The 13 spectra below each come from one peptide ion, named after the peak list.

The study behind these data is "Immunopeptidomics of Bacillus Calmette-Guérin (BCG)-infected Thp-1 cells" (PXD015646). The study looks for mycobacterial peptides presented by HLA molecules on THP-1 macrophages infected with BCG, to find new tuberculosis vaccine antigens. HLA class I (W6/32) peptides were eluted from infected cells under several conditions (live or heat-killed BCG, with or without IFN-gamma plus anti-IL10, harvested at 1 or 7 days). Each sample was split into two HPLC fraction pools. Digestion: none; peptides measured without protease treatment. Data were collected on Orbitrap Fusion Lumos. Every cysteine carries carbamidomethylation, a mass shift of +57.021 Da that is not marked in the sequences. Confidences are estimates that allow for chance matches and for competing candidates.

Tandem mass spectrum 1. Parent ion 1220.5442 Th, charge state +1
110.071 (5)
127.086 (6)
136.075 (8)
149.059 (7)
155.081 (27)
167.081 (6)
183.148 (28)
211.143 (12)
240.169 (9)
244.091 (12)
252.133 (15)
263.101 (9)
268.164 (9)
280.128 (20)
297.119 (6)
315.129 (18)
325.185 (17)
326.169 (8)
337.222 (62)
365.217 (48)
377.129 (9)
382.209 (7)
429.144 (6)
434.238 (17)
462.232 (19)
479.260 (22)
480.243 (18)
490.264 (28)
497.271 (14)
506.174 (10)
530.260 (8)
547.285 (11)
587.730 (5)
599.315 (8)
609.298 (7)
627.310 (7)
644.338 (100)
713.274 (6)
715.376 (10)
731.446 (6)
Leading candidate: MMNEAPGPINF
Confidence: very high, 99%
Modifications: none; Elemental formula: C53H81N13O16S2; Observed mass: 1219.537 Da
Labelled peaks: y6+ = 644.338, internal PGPI = 365.217, y4+ = 490.264, internal PGPIN = 479.260, y2+ = 280.128, internal NEA = 315.129, internal PIN = 325.185, internal PGP = 252.133, y5+ = 547.285, y7+ = 715.376, b4+ = 506.174, b3+ = 377.129, internal GPI = 268.164, y5-NH3+ = 530.260, internal GPIN = 382.209, y6-NH3+ = 627.310, internal NEA-H2O = 297.119, b7-H2O+ = 713.274

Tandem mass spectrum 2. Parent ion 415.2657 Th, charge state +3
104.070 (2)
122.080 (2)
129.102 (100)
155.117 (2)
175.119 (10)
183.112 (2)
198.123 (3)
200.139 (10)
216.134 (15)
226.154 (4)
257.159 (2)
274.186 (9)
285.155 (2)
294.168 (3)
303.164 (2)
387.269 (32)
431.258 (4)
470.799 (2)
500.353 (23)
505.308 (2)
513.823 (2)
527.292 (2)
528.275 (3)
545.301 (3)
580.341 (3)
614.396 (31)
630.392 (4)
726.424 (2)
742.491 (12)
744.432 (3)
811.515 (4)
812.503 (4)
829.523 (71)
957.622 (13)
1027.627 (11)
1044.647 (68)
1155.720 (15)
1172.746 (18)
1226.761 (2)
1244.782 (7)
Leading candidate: AKSKSKNILVR
Confidence: very high, 99%
Modifications: none; Elemental formula: C54H102N18O15; Observed mass: 1242.775 Da
Labelled peaks: y7+ = 829.523, y9+ = 1044.647, y3+ = 387.269, y5+ = 614.396, y4+ = 500.353, y10+ = 1172.746, internal KS = 216.134, y10-NH3+ = 1155.720, y8+ = 957.622, y6+ = 742.491, y9-NH3+ = 1027.627, b2+ = 200.139, y1+ = 175.119, y2+ = 274.186, y7-NH3+ = 812.503, internal KSKS = 431.258, y7-H2O+ = 811.515, b6+ = 630.392, b7+ = 744.432, internal KS-H2O = 198.123, y9-H2O++ = 513.823, b2-NH3+ = 183.112, y2-NH3+ = 257.159, internal SKS = 303.164, internal SKS-H2O = 285.155, y8-NH3++ = 470.799, b7-H2O+ = 726.424

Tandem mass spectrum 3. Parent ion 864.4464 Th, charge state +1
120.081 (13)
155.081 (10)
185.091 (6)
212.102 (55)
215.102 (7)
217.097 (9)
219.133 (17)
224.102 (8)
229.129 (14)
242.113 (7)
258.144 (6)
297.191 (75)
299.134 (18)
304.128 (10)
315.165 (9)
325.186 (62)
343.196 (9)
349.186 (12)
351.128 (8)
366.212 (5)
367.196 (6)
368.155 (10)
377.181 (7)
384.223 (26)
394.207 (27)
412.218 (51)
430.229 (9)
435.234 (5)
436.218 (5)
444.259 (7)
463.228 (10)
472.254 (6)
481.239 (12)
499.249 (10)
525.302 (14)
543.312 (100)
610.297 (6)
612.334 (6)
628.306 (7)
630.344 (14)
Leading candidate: FSSPGGLSL
Confidence: high, 90%
Modifications: none; Elemental formula: C39H61N9O13; Observed mass: 863.439 Da
Labelled peaks: y6+ = 543.312, internal PGGL = 325.186, internal PGG = 212.102, internal PGGLS = 412.218, internal SPGG = 299.134, y2+ = 219.133, y6-H2O+ = 525.302, y7+ = 630.344, immonium F = 120.081, internal GGLS = 315.165, internal SPG-H2O = 224.102, internal SPG = 242.113, b7-H2O+ = 628.306, y7-H2O+ = 612.334, internal GLS = 258.144

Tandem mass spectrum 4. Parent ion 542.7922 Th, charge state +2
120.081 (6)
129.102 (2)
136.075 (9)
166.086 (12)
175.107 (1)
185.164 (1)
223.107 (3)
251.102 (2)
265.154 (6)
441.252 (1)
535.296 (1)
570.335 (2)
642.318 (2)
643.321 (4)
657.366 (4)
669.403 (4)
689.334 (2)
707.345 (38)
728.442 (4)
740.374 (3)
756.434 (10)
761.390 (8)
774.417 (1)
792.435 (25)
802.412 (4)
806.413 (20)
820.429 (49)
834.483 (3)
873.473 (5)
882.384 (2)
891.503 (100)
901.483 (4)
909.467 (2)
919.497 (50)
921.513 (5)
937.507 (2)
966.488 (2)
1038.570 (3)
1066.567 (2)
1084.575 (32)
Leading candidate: YSKRGDIVF
Confidence: very high, 99%
Modifications: none; Elemental formula: C50H77N13O14; Observed mass: 1083.570 Da
Labelled peaks: a8+ = 891.503, b8+ = 919.497, b7+ = 820.429, b6+ = 707.345, p+ = 1084.575, a7+ = 792.435, y1+ = 166.086, immonium Y = 136.075, immonium F = 120.081, y2+ = 265.154, y8+ = 921.513, b8-H2O+ = 901.483, b7-H2O+ = 802.412, y7+ = 834.483, a2+ = 223.107, b6-H2O+ = 689.334, b2+ = 251.102, b4+ = 535.296

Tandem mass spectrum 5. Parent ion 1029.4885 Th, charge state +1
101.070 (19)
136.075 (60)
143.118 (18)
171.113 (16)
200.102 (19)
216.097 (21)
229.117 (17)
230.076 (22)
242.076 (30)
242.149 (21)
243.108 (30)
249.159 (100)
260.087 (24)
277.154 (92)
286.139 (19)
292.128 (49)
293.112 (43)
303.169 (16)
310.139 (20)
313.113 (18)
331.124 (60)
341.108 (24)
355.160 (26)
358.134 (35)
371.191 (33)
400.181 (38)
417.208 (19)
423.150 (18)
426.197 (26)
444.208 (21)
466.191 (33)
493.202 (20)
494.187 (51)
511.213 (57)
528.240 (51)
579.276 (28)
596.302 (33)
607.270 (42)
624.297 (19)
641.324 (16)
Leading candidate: EVSQYIYQ
Confidence: high, 90%
Modifications: none; Elemental formula: C47H68N10O16; Observed mass: 1028.481 Da
Labelled peaks: immonium Y = 136.075, y2-H2O+ = 292.128, b5+ = 607.270, a5+ = 579.276, b4-H2O+ = 426.197, b4+ = 444.208, y2+ = 310.139, immonium Q = 101.070, b2+ = 229.117

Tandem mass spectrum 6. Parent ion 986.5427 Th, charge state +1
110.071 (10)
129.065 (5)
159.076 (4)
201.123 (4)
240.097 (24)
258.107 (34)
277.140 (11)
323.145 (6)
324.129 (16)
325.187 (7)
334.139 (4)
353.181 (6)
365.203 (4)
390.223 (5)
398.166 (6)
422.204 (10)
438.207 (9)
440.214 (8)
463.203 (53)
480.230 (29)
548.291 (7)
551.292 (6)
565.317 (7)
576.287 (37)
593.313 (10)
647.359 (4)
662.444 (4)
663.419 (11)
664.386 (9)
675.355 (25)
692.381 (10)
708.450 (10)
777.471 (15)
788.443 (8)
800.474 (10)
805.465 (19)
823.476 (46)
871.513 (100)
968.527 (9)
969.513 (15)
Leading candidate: DAHRIVLY
Confidence: very high, 99%
Modifications: none; Elemental formula: C45H71N13O12; Observed mass: 985.535 Da
Labelled peaks: y7+ = 871.513, b4-NH3+ = 463.203, b5-NH3+ = 576.287, b4+ = 480.230, b6-NH3+ = 675.355, b7+ = 805.465, b3+ = 324.129, p-NH3+ = 969.513, a7+ = 777.471, y5+ = 663.419, immonium H = 110.071, b6+ = 692.381, y6+ = 800.474, b5+ = 593.313, p-H2O+ = 968.527, a6+ = 664.386, b7-NH3+ = 788.443, a5+ = 565.317, a2+ = 159.076, internal AHR = 365.203

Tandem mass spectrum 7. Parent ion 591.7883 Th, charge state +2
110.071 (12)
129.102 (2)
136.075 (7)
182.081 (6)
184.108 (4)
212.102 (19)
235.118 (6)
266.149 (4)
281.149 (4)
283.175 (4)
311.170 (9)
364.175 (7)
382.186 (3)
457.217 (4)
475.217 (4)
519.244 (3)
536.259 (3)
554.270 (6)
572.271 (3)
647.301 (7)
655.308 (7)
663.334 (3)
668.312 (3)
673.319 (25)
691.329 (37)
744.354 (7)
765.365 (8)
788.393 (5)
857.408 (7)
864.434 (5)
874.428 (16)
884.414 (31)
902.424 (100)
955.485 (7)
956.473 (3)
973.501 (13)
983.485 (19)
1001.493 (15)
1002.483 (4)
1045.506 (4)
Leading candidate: HPFHATPNVY
Confidence: very high, 99%
Modifications: none; Elemental formula: C56H75N15O14; Observed mass: 1181.562 Da
Labelled peaks: b8+ = 902.424, b6+ = 691.329, b8-H2O+ = 884.414, b6-H2O+ = 673.319, internal PN = 212.102, b9-H2O+ = 983.485, a8+ = 874.428, b9+ = 1001.493, a9+ = 973.501, immonium H = 110.071, internal PNV = 311.170, y6-NH3+ = 647.301, b3-H2O+ = 364.175, immonium Y = 136.075, y1+ = 182.081, b2+ = 235.118, internal PFHAT = 554.270, y2+ = 281.149, internal FHAT = 457.217, y9+ = 1045.506, y4-NH3+ = 475.217, internal PN-CO = 184.108, a6+ = 663.334, b4+ = 519.244, b5-H2O+ = 572.271, b3+ = 382.186

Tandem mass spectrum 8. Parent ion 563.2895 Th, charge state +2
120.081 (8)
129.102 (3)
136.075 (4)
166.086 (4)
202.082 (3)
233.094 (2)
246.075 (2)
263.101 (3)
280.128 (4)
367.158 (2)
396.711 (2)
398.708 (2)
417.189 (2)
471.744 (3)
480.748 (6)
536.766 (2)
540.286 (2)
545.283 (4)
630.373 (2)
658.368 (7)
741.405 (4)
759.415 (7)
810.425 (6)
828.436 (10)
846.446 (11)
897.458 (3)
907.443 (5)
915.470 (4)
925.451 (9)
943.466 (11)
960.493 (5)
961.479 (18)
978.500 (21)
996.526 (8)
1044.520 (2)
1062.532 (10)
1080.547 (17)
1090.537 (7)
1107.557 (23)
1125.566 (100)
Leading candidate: EMRKLTSNF
Confidence: very high, 99%
Modifications: none; Elemental formula: C48H80N14O15S; Observed mass: 1124.564 Da
Labelled peaks: p+ = 1125.566, b7+ = 846.446, b8-NH3+ = 943.466, b7-H2O+ = 828.436, immonium F = 120.081, y8+ = 996.526, b5+ = 658.368, b6+ = 759.415, b8++ = 480.748, b8+ = 960.493, y1+ = 166.086, b4+ = 545.283, b6-H2O+ = 741.405, y2+ = 280.128, b8-H2O++ = 471.744, y2-NH3+ = 263.101, b3+ = 417.189, a5+ = 630.373, a2+ = 233.094, y3+ = 367.158

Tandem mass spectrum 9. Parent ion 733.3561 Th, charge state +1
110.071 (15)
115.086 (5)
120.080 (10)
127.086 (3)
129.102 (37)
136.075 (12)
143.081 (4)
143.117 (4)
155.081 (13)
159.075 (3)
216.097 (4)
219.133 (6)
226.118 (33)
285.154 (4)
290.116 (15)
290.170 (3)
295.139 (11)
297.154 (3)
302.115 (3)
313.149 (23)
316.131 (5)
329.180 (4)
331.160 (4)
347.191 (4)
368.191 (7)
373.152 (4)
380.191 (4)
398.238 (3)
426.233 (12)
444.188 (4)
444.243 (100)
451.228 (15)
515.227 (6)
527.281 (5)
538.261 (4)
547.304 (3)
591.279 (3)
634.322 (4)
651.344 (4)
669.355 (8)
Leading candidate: AAM[+15.9949]PGASL
Confidence: high, 90%
Alternative assignments: AAM[+15.9949]PQTV - very low, 10%
More than one peptide fits the precursor and some of the fragments.
Modifications: oxidation on M3; Elemental formula: C30H52N8O11S; Observed mass: 732.349 Da
Labelled peaks (best match): y5+ = 444.243, b3-CH4SO+ = 226.118, internal PGAS = 313.149, b6-CH4SO+ = 451.228, b3+ = 290.116, y5-H2O+ = 426.233, p-CH4SO+ = 669.355, b6+ = 515.227, y2+ = 219.133, y6-CH4SO+ = 527.281, a2+ = 115.086, internal AM[+15.9949]P = 316.131, b2+ = 143.081, y4-H2O+ = 329.180, b5-CH4SO+ = 380.191, internal AM[+15.9949]PG = 373.152, y4+ = 347.191, b7-CH4SO+ = 538.261, b5+ = 444.188, internal GAS = 216.097, internal M[+15.9949]PG = 302.115, y6+ = 591.279, y3+ = 290.170

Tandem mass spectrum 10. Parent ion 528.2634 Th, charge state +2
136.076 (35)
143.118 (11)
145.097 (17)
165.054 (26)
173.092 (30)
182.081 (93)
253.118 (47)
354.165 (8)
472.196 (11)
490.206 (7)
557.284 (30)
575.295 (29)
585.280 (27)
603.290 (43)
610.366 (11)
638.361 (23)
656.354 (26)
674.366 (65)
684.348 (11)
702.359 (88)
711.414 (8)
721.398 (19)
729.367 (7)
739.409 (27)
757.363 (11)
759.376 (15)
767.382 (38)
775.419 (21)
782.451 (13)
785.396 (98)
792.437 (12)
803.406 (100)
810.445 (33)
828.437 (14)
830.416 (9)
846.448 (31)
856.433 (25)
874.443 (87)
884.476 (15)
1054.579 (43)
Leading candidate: EGRM[+15.9949]IVTAY
Confidence: very high, 99%
Modifications: oxidation on M4; Elemental formula: C45H74N12O15S; Observed mass: 1054.512 Da
Labelled peaks: b7+ = 803.406, b7-H2O+ = 785.396, y1+ = 182.081, b6+ = 702.359, b8+ = 874.443, a6+ = 674.366, y2+ = 253.118, b5+ = 603.290, immonium Y = 136.076, b8-CH4SO+ = 810.445, a8+ = 846.448, internal TA = 173.092, a5+ = 575.295, b7-CH4SO+ = 739.409, b5-H2O+ = 585.280, b8-H2O+ = 856.433, b6-CH4SO+ = 638.361, internal TA-CO = 145.097, b4-H2O+ = 472.196, b6-H2O+ = 684.348, y3+ = 354.165, b4+ = 490.206

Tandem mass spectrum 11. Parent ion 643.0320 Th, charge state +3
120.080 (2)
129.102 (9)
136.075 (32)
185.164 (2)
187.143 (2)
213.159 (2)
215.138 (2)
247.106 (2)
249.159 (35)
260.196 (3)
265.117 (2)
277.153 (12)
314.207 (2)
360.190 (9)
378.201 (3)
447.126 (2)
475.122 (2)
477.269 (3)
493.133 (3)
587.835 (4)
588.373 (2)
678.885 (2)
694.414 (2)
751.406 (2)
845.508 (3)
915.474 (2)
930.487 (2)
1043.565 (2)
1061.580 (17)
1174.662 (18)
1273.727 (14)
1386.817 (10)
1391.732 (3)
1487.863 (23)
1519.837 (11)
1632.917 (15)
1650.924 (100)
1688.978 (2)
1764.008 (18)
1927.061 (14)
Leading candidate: YLYTLVITDKEKAEKL
Confidence: very high, 99%
Modifications: none; Elemental formula: C90H147N19O27; Observed mass: 1926.074 Da
Labelled peaks: y14+ = 1650.924, a2+ = 249.159, immonium Y = 136.075, y13+ = 1487.863, y15+ = 1764.008, y10+ = 1174.662, y9+ = 1061.580, y14-H2O+ = 1632.917, y11+ = 1273.727, p+ = 1927.061, b2+ = 277.153, y12+ = 1386.817, internal LYT-H2O = 360.190, y10++ = 587.835, internal LYT = 378.201, y2+ = 260.196, internal YTLV = 477.269, y7+ = 845.508, internal TL = 215.138, internal YT-H2O = 247.106, internal LV-CO = 185.164, internal YT = 265.117, internal TL-CO = 187.143, y9-H2O+ = 1043.565, y5+ = 588.373, internal TLV = 314.207, internal LV = 213.159

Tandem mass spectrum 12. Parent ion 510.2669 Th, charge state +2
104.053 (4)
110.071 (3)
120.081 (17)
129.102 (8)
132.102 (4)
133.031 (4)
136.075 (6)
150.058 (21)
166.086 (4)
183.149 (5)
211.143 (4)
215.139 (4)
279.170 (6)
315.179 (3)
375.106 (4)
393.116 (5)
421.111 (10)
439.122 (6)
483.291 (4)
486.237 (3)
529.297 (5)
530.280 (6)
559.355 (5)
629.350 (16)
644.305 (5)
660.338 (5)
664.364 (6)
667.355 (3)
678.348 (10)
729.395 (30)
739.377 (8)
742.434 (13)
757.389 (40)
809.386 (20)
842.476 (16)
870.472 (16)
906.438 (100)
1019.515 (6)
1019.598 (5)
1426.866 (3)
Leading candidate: LPMKETGLM
Confidence: very high, 99%
Modifications: none; Elemental formula: C44H78N10O13S2; Observed mass: 1018.519 Da
Labelled peaks: y8+ = 906.438, b7+ = 757.389, a7+ = 729.395, y1+ = 150.058, y7+ = 809.386, a8+ = 842.476, b8+ = 870.472, y6+ = 678.348, b7-H2O+ = 739.377, internal PMKETG = 644.305, y6-H2O+ = 660.338, a2+ = 183.149, immonium M = 104.053, b2+ = 211.143, internal PMKE = 486.237

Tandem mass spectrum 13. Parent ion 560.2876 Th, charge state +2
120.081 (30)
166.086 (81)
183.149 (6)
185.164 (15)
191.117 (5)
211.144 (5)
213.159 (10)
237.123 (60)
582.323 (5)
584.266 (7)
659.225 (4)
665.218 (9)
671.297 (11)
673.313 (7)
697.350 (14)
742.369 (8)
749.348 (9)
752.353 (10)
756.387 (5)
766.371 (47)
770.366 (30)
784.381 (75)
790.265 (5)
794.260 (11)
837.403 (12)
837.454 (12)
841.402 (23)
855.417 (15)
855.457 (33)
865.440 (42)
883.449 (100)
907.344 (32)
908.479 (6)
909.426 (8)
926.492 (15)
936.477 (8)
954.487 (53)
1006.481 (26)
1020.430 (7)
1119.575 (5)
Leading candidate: LPKDQDSVAF
Confidence: very high, 99%
Modifications: none; Elemental formula: C50H78N12O17; Observed mass: 1118.561 Da
Labelled peaks: b8+ = 883.449, y1+ = 166.086, b7+ = 784.381, y2+ = 237.123, b9+ = 954.487, b7-H2O+ = 766.371, b8-H2O+ = 865.440, a8+ = 855.457, immonium F = 120.081, y9+ = 1006.481, a9+ = 926.492, b6+ = 697.350, internal PKDQDS = 671.297, y8+ = 909.426, b9-H2O+ = 936.477, internal PKDQD = 584.266, a2+ = 183.149, b2+ = 211.144, b5+ = 582.323, a7+ = 756.387